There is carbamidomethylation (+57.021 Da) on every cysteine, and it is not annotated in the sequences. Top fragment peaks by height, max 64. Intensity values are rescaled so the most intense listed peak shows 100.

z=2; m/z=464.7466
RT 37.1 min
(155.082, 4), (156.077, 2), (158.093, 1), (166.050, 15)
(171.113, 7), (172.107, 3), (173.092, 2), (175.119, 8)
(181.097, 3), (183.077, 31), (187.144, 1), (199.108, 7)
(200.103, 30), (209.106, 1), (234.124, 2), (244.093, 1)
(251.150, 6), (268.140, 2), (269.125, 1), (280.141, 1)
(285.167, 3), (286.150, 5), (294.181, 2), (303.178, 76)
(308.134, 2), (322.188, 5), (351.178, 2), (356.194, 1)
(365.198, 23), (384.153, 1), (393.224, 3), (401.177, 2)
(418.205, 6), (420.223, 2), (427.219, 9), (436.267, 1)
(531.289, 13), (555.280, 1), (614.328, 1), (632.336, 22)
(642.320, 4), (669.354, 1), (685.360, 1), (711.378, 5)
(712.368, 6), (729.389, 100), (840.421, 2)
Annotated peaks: y1 = 175.119 | y2 = 303.178 | y3 = 418.205 | y4 = 531.289 | y5 = 632.336 | y6 = 729.389 | y6++ = 365.198 | b2 = 200.103 | y1-NH3 = 158.093 | y2-H2O = 285.167 | y2-NH3 = 286.150 | y3-NH3 = 401.177 | y5-H2O = 614.328 | y6-H2O = 711.378 | y6-NH3 = 712.368 | y6-H2O++ = 356.194 | y7-NH3 = 840.421 | y7-H2O++ = 420.223 | b2-NH3 = 183.077 | a2 = 172.107 | int PT-CO = 171.113 | int PT-H2O = 181.097 | int PT = 199.108 | int DQ = 244.093 | int PTLD = 427.219 | int PTLDQ = 555.280
Candidate sequences:
* AQPTLDQR, probability 99%
PTMs: none
Monoisotopic mass: 927.4774 Da
Precursor mass error: +1.3 ppm
Bond coverage: 6 of 7
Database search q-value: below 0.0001
Protein: PpiC domain-containing protein (SPO2145, Q5LRI3)
Stretches of unproven order: A1-Q2

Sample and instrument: The study's record names Alteromonas macleodii and Ruegeria pomeroyi DSS-3. Protein extracts, tryptic digest; trap and C18 Reprosil-Gold nanoLC column, 190 min formic acid/acetonitrile gradient; Orbitrap Fusion, orbitrap MS1 at 240000 resolution, data-dependent ion-trap MS/MS, label-free. The sample: strain: DSS-3; material: cells; medium: acetate. Enzyme used for proteolysis: trypsin. Run on Orbitrap Fusion.